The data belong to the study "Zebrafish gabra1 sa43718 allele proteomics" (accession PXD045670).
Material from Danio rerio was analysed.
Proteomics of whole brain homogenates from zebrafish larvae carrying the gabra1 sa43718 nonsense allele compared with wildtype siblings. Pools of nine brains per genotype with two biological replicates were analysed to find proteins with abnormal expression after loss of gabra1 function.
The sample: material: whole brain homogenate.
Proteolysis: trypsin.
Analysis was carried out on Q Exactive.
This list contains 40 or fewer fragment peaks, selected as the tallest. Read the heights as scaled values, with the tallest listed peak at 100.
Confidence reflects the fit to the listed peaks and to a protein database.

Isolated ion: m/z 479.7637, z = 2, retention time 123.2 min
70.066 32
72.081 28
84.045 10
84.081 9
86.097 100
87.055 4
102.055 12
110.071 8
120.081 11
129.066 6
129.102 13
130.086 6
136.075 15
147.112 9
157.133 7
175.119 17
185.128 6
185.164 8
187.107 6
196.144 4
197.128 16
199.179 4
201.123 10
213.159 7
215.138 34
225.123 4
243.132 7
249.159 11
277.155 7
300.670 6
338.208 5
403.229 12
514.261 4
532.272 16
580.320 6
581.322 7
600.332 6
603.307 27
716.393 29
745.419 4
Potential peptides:
  EILAEVER | 99%
Theoretical neutral mass: 957.5131 Da; Precursor error: -0.3 ppm; Bonds covered: 5 of 7; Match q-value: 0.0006; Protein: T-complex protein 1 subunit gamma (cct3, Q8JHI7); Residues: 381-388; Stretches of unproven order: E1-I2, V6-E7
Fragment ions: immonium V 72.081 | immonium E-H2O 84.045 | immonium L/I 86.097 | a1 102.055 | internal-LA-CO 157.133 | y1 175.119 | internal-LA 185.128 | a2 215.138 | b2-H2O 225.123 | b2 243.132 | b3-H2O 338.208 | y3 403.229 | y4-H2O 514.261 | y4 532.272 | y5 603.307 | y6 716.393